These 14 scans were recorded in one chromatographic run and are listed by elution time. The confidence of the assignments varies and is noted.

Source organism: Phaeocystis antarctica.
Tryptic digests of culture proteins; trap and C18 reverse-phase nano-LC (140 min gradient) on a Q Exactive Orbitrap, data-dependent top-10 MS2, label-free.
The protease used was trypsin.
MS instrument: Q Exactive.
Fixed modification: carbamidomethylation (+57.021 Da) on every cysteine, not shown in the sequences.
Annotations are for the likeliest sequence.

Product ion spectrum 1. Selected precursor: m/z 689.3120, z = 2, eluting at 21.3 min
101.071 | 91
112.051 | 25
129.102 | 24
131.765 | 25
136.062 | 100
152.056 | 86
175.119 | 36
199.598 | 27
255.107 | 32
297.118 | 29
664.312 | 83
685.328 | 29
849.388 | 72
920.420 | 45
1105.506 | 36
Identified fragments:
- y1 +R, 175.119
- y6, 664.312
- y8 +NA, 849.388
- y9 +A, 920.420
- y11 +GQ, 1105.506
- b3-18, 255.107
- Q immonium, 101.071
Sequence: GSQGQANASGMVDR, probability 90%
Molecular formula: C52H88N20O22S | Theoretical neutral mass: 1376.6103 Da | Precursor error: -0.6 ppm | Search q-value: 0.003 | Protein: Calponin-homology (CH) domain-containing protein (PANT1444_LOCUS6584, A0A7S0EBS0) | Species: Phaeocystis antarctica

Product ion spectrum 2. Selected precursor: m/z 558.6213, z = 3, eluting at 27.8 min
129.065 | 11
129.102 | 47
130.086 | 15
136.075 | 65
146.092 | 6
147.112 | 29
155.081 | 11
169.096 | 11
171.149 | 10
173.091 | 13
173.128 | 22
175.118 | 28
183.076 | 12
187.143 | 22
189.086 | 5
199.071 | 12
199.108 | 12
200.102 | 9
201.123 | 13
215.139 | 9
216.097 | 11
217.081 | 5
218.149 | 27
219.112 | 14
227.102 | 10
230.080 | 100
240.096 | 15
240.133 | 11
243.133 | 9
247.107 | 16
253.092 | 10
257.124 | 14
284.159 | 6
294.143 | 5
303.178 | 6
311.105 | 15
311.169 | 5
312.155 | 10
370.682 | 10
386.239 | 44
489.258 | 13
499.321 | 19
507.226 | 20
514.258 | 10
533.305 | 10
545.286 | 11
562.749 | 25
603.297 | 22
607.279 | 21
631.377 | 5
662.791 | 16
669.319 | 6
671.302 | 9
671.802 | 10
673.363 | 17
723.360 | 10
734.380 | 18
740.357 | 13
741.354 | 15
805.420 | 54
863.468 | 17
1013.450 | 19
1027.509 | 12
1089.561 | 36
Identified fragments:
- y1 +K, 147.112
- y5, 631.377
- y7 +TM, 863.468
- y9 +PE, 1089.561
- y9(2+), 545.286
- b2 +LS, 201.123
- y1-18, 129.102
- y1-17, 130.086
- y4-17, 499.321
- b3-18, 311.169
- b3-17, 312.155
- a2, 173.128
Sequence: LSQQQPETMDQLKK, probability 90%
Molecular formula: C70H120N20O25S | Theoretical neutral mass: 1672.8454 Da | Precursor error: -2.0 ppm | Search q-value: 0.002 | Protein: Clathrin/coatomer adaptor adaptin-like N-terminal domain-containing protein (PANT1444_LOCUS635, A0A7S0H914) | Species: Phaeocystis antarctica

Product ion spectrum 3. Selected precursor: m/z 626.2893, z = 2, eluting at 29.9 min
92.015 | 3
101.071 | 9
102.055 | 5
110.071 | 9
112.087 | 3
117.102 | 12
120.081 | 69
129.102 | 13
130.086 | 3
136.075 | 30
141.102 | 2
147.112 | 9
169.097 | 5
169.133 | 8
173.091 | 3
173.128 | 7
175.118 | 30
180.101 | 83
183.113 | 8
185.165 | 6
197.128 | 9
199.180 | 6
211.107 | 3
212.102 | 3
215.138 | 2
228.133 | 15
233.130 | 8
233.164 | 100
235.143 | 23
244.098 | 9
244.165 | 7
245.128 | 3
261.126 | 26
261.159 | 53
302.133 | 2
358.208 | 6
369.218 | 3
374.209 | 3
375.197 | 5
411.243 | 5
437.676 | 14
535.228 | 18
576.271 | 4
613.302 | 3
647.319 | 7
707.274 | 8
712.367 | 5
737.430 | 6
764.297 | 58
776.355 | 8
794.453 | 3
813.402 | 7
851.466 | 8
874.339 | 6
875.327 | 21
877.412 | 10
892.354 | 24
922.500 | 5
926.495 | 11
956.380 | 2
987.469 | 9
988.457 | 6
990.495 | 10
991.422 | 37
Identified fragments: no assignments
Sequence: no confident match
Some peaks fit a peptide that may have been co-isolated: IM[Oxidation]LTEAAM[Oxidation]NPK [z=2] - y1 147.112, y2 244.165, b2 261.126, y3 358.208, b3 374.209, y6 647.319, y8 877.412, y9 990.495

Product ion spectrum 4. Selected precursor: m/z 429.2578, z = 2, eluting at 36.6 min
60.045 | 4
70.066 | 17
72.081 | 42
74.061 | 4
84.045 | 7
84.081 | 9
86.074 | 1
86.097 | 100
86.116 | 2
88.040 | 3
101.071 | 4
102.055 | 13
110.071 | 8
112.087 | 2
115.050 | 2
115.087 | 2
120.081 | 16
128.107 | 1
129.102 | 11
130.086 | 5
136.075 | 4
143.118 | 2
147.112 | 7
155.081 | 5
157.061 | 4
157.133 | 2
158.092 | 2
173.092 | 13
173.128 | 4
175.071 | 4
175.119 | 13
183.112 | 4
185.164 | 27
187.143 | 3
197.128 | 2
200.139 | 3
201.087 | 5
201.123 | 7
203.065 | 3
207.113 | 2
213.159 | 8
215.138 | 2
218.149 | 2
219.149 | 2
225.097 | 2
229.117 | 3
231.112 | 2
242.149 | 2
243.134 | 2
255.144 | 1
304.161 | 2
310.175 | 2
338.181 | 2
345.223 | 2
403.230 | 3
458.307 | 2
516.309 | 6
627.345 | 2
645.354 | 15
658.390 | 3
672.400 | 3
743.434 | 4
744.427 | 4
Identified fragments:
- y1 +R, 175.119
- y2 +E, 304.161
- y3 +V, 403.230
- y4 +L, 516.309
- y5 +E, 645.354
- y6 +V, 744.427
- b2 +LV, 213.159
- y1-17, 158.092
- y5-18, 627.345
- a2, 185.164
- int VE-28, 201.123
- int EL-28, 215.138
- int VE, 229.117
- int EL, 243.134
- V immonium, 72.081
- E-18 immonium, 84.045
- L/I immonium, 86.097
- E immonium, 102.055
- R-17 immonium, 112.087
Sequence: LVELVER, probability 95%
Molecular formula: C38H68N10O12 | Theoretical neutral mass: 856.5018 Da | Precursor error: -0.9 ppm | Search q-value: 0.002

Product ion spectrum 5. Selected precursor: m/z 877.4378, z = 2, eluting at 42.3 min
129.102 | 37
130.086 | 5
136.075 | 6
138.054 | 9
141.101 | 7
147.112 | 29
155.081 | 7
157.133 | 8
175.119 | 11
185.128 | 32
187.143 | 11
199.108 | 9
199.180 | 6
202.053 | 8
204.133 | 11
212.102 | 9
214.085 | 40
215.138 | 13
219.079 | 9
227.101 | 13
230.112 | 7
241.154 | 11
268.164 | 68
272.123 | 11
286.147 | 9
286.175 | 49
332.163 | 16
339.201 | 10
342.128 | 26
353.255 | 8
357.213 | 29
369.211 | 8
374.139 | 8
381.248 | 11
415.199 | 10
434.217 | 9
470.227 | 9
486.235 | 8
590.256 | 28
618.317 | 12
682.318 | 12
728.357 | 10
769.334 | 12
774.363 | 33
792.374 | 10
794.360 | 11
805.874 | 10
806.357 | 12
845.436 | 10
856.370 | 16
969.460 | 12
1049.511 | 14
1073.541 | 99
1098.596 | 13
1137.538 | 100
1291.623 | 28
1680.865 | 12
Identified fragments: no assignments
Sequence: unidentified

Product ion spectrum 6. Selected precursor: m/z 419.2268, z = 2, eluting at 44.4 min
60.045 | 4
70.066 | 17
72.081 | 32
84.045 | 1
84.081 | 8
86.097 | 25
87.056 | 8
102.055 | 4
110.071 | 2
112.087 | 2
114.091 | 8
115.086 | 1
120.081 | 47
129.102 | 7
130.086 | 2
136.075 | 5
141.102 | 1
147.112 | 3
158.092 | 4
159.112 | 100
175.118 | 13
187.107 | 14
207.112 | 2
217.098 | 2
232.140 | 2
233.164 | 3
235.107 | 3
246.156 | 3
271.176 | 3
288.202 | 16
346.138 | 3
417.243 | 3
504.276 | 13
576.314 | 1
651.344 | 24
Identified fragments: no assignments
Sequence: no reliable match

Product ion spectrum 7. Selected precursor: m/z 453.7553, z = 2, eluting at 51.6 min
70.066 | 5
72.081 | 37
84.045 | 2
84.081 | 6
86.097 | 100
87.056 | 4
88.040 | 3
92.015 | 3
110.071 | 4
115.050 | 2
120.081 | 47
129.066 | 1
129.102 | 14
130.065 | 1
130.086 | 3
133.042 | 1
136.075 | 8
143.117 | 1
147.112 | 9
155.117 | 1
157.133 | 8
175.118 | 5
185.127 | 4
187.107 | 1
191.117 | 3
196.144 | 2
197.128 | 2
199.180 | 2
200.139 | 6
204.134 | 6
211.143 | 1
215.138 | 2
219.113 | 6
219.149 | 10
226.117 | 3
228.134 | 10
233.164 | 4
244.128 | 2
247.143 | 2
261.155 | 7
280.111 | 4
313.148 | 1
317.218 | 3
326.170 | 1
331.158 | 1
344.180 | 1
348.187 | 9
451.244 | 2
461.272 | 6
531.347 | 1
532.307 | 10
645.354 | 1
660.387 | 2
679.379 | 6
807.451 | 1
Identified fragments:
- y1 +K, 147.112
- y2 +G, 204.134
- y3 +G, 261.155
- b4, 461.272
- b5 +A, 532.307
- y1-18, 129.102
- y1-17, 130.086
- y2-17, 187.107
- y3-17, 244.128
- int GG, 115.050
- int FA-28, 191.117
- int FA, 219.113
- K-17 immonium, 84.081
- L/I immonium, 86.097
- N immonium, 87.056
- F immonium, 120.081
Sequence: SLLFANGGK, probability 60%; or other, probability 40%

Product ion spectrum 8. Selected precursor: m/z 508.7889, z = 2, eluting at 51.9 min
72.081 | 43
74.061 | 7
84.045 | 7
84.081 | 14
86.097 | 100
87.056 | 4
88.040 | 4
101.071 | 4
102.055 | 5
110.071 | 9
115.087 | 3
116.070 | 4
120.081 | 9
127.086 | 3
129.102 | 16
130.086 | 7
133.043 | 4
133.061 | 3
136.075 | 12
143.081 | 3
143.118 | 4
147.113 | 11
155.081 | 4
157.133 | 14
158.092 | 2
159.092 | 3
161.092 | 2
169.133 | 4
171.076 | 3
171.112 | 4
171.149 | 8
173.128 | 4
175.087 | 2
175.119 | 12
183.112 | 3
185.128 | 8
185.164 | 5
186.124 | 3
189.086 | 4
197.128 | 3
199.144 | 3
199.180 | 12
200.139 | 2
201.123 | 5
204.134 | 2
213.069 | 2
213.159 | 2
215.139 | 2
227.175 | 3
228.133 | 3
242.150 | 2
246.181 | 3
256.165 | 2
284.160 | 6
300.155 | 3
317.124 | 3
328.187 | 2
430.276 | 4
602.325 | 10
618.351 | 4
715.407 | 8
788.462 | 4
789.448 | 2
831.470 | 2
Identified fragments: no assignments
Sequence: not identified

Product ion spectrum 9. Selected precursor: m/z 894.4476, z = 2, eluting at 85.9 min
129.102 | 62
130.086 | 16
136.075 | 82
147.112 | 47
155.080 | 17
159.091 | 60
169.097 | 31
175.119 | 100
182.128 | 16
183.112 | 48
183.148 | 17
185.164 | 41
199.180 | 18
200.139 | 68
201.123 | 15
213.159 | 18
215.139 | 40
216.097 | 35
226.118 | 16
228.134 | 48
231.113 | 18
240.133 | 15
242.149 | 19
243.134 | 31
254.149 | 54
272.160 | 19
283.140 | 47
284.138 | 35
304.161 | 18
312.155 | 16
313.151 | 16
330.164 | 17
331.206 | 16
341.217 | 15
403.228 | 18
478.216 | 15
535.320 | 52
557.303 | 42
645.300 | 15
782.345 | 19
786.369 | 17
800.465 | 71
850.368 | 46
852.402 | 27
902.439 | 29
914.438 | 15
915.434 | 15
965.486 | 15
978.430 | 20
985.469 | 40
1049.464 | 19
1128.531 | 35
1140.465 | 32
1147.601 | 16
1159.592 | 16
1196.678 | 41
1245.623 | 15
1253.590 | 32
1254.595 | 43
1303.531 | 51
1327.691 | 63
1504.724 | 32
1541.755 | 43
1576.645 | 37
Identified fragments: no assignments
Sequence: unidentified

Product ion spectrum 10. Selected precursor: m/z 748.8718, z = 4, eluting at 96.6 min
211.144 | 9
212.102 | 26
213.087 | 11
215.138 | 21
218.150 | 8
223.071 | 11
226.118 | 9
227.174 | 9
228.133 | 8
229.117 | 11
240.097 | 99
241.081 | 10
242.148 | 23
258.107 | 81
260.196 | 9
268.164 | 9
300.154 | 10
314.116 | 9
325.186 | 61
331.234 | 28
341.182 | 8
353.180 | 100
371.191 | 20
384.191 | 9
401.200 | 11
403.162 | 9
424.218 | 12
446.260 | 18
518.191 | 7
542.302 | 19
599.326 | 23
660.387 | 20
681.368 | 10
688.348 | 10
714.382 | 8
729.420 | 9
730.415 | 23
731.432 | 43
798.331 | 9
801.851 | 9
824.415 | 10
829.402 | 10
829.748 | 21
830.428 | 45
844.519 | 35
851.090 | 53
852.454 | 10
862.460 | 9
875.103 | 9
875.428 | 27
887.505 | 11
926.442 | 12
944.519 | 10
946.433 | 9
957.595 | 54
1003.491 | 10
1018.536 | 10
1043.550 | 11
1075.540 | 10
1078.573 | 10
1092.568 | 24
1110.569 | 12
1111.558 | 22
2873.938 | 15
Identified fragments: no assignments
Sequence: no reliable match

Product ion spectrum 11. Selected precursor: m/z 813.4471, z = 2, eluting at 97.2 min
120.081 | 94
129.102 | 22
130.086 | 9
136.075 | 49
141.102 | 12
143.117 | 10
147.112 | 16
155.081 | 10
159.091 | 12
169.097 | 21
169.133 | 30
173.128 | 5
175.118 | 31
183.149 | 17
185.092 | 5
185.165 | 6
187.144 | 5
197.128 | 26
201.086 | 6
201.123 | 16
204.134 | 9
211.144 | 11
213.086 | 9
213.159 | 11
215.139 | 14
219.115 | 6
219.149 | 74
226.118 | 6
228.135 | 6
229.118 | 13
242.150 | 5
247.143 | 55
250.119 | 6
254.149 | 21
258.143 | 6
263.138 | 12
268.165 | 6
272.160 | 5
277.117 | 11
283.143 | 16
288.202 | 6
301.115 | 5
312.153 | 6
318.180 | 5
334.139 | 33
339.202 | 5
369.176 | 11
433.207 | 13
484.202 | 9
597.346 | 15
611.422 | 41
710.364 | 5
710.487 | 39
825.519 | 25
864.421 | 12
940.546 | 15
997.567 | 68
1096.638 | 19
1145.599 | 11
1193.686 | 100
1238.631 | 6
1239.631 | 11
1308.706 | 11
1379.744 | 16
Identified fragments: no assignments
Sequence: none found

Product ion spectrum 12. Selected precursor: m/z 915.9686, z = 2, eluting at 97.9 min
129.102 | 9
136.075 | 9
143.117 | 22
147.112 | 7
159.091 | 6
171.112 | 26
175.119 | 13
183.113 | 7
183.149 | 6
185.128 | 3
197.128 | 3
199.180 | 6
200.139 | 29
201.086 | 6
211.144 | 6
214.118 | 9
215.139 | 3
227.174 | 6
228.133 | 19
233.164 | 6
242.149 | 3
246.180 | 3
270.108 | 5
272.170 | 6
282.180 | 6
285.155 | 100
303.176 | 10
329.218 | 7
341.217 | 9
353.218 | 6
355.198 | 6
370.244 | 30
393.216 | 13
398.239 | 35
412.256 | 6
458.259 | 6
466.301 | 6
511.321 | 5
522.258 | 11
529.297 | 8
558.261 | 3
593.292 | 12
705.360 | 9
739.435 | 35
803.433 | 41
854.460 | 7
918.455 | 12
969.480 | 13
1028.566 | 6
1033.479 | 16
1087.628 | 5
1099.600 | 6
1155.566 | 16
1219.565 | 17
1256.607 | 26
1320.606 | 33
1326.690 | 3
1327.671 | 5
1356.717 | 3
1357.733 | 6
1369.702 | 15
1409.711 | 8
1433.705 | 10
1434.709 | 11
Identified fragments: no assignments
Sequence: none found

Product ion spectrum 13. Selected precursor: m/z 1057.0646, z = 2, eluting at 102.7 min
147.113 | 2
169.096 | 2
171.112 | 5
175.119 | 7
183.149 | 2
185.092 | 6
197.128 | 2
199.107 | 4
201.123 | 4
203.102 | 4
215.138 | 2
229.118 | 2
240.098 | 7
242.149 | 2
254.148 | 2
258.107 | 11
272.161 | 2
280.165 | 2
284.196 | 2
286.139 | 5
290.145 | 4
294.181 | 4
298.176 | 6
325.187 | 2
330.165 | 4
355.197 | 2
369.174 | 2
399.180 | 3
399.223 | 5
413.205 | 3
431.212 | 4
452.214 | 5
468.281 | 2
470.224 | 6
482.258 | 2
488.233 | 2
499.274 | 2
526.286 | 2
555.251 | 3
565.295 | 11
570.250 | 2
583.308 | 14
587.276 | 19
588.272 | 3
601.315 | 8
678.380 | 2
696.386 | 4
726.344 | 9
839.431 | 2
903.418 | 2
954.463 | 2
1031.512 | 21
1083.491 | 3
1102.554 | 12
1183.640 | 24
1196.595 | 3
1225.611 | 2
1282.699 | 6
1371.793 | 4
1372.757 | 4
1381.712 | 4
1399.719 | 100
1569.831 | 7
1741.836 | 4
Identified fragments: no assignments
Sequence: none found

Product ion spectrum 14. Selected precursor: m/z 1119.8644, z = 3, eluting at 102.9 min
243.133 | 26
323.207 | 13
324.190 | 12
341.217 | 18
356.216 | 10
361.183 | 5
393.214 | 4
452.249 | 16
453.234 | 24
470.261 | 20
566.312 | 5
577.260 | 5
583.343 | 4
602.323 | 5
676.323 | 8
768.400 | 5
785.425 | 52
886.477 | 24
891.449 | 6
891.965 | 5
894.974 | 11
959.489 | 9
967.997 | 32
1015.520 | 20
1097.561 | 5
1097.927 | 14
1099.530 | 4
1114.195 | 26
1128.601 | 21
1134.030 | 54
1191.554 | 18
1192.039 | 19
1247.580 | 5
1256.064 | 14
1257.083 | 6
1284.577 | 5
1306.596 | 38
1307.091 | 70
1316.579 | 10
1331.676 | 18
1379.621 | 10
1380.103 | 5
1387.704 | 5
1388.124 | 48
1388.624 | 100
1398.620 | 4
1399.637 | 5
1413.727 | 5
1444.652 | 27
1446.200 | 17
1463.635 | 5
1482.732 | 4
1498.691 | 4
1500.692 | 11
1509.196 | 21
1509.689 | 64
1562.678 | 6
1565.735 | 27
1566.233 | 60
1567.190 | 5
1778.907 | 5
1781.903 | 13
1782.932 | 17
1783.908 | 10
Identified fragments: no assignments
Sequence: unknown